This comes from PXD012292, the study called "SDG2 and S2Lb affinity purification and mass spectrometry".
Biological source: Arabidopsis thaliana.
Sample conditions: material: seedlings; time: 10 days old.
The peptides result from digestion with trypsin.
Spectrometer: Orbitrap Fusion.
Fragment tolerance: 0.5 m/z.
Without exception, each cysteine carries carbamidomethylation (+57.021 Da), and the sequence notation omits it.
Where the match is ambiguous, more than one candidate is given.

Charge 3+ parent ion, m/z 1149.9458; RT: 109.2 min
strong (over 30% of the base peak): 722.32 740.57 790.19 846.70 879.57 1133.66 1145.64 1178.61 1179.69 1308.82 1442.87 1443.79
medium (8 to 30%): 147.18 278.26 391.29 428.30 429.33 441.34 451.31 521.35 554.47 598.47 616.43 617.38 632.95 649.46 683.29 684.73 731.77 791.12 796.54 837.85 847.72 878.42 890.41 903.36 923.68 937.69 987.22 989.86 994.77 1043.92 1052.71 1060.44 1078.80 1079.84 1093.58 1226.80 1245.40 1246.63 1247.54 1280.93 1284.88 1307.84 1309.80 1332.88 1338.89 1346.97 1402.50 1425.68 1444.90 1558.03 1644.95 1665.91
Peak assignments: y1+ +K = 147.18, y2+ +M = 278.26, y3+ +L = 391.29, y5+ +EE = 649.46, y8+ +GAL = 890.41, y10+ +NE = 1133.66, y11+ +L = 1246.63, y13+ +PV = 1442.87, y13++ = 722.32, b4+ = 441.34, b5+ +L = 554.47, b7+ +EL = 796.54, b12++ = 632.95, b14++ +SQ = 740.57, b15++ +V = 790.19, b16++ +I = 846.70, b17++ +L = 903.36, b18-H2O++ = 937.69, b19-H2O++ = 994.77
Match: RGNILELGPENASQVILSNPVLNEGALEELMK (confidence 99%)
Molecular formula: C149H251N41O50S; Backbone bonds with an ion: 16 of 31; Measured neutral mass: 3446.816 Da